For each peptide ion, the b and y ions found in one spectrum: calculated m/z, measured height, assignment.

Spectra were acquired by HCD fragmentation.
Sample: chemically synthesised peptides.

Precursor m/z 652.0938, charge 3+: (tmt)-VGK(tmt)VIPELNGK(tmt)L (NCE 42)
329.239: 15 (b1)
372.263: 45 (b3^2+)
386.260: 5 (b2)
421.797: 100 (b4^2+)
478.339: 65 (b5^2+)
489.360: 7 (y2)
500.305: 2 (y7^2+)
526.865: 2 (b6^2+)
546.381: 27 (y3)
591.387: 24 (b7^2+)
647.929: 4 (b8^2+)
660.424: 22 (y4)
704.950: 4 (b9^2+)
733.461: 2 (b10^2+)
743.518: 16 (b3)
773.508: 15 (y5)
813.521: 4 (y11^2+)
842.586: 14 (b4)
902.551: 6 (y6)
955.670: 9 (b5)
999.604: 41 (y7)
1112.688: 4 (y8)
1181.766: 3 (b7)

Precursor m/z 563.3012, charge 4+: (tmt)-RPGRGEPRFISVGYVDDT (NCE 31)
120.066: 21 (y1)
235.092: 14 (y2)
294.842: 1 (b6^3+)
348.727: 1 (b4^2+)
350.119: 2 (y3)
377.238: 1 (b5^2+)
441.759: 11 (b6^2+)
494.955: 2 (b11^3+)
527.977: 5 (b12^3+)
546.984: 45 (b13^3+)
601.339: 100 (b14^3+)
634.362: 38 (b15^3+)
672.704: 86 (b16^3+)
698.412: 1 (b10^2+)
711.046: 49 (b17^3+)
819.973: 6 (b13^2+)
901.505: 8 (b14^2+)

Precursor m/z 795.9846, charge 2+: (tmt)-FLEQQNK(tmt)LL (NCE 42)
377.239: 100 (b1)
490.323: 43 (b2)
602.444: 15 (y3)
619.365: 47 (b3)
673.895: 13 (b7^2+)
716.487: 16 (y4)
730.437: 4 (b8^2+)
747.424: 23 (b4)
844.545: 8 (y5)
875.482: 14 (b5)
972.604: 6 (y6)
989.525: 15 (b6)
1101.646: 7 (y7)
1214.731: 6 (y8)

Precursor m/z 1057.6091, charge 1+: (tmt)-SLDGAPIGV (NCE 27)
317.202: 4 (b1)
385.245: 10 (y4)
430.286: 8 (b2)
456.282: 1 (y5)
545.313: 49 (b3)
602.335: 11 (b4)
673.372: 100 (b5)
741.414: 1 (y8)
770.425: 6 (b6)
883.509: 23 (b7)
940.530: 8 (b8)

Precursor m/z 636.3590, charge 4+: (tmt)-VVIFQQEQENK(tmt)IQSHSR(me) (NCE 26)
189.135: 3 (y1)
207.116: 2 (y3^2+)
250.632: 3 (y4^2+)
276.167: 4 (y2)
314.662: 2 (y5^2+)
329.239: 3 (b1)
371.204: 2 (y6^2+)
404.905: 3 (y8^3+)
413.226: 5 (y3)
428.307: 22 (b2)
447.919: 4 (y9^3+)
490.606: 6 (y10^3+)
500.258: 15 (y4)
533.620: 8 (y11^3+)
541.391: 100 (b3)
549.833: 7 (y7^2+)
576.306: 8 (y12^3+)
606.854: 30 (y8^2+)
618.992: 7 (y13^3+)
668.015: 6 (y14^3+)
671.375: 37 (y9^2+)
688.460: 50 (b4)
735.405: 56 (y10^2+)
741.400: 8 (y6)
799.926: 47 (y11^2+)
816.518: 24 (b5)
863.955: 37 (y12^2+)
901.514: 2 (b11^2+)
927.985: 6 (y13^2+)
944.577: 6 (b6)
958.056: 2 (b12^2+)
1001.519: 1 (y14^2+)
1073.619: 4 (b7)

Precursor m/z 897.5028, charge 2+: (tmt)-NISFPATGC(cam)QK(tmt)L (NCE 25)
344.213: 29 (b1)
457.297: 51 (b2)
489.360: 6 (y2)
544.329: 34 (b3)
552.308: 9 (y8^2+)
691.398: 91 (b4)
831.956: 42 (b11^2+)
834.471: 17 (y5)
859.488: 7 (b6)
935.518: 12 (y6)
960.535: 9 (b7)
1006.555: 5 (y7)
1103.608: 100 (y8)
1250.677: 21 (y9)
1337.708: 39 (y10)
1450.793: 9 (y11)

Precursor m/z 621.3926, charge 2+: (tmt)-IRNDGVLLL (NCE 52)
132.102: 6 (y1)
245.186: 6 (y2)
343.254: 21 (b1)
364.716: 100 (b4^2+)
393.227: 44 (b5^2+)
442.761: 5 (b6^2+)
457.338: 9 (y4)
499.355: 6 (b2)
613.398: 5 (b3)
728.425: 28 (b4)
743.430: 2 (y7)
785.447: 24 (b5)
884.515: 5 (b6)

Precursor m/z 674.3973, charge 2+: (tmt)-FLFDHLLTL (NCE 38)
132.102: 1 (y1)
233.150: 6 (y2)
377.239: 4 (b1)
445.242: 94 (b5^2+)
490.323: 8 (b2)
501.784: 13 (b6^2+)
558.326: 2 (b7^2+)
637.391: 7 (b3)
752.418: 100 (b4)
889.477: 16 (b5)
1002.561: 1 (b6)

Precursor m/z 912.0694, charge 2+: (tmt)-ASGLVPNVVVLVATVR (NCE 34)
175.119: 15 (y1)
301.207: 26 (b1)
375.235: 3 (y3)
388.239: 12 (b2)
445.261: 12 (b3)
446.272: 6 (y4)
545.341: 4 (y5)
558.345: 58 (b4)
583.866: 7 (y11^2+)
657.413: 100 (b5)
658.425: 17 (y6)
757.493: 5 (y7)
856.561: 5 (y8)
868.509: 5 (b7)
967.577: 5 (b8)
1066.646: 4 (b9)
1165.714: 3 (b10)
1166.726: 79 (y11)
1265.794: 11 (y12)
1377.867: 3 (b12)
1378.878: 3 (y13)
1435.900: 5 (y14)
1522.932: 9 (y15)

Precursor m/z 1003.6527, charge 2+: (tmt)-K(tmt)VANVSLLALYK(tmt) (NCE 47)
376.276: 40 (y1)
529.342: 50 (b6^2+)
539.339: 26 (y2)
585.884: 11 (b7^2+)
587.428: 100 (b1)
652.423: 13 (y3)
686.497: 31 (b2)
723.460: 7 (y4)
757.534: 22 (b3)
871.577: 53 (b4)
970.645: 19 (b5)
1057.677: 22 (b6)
1170.761: 9 (b7)
1283.845: 6 (b8)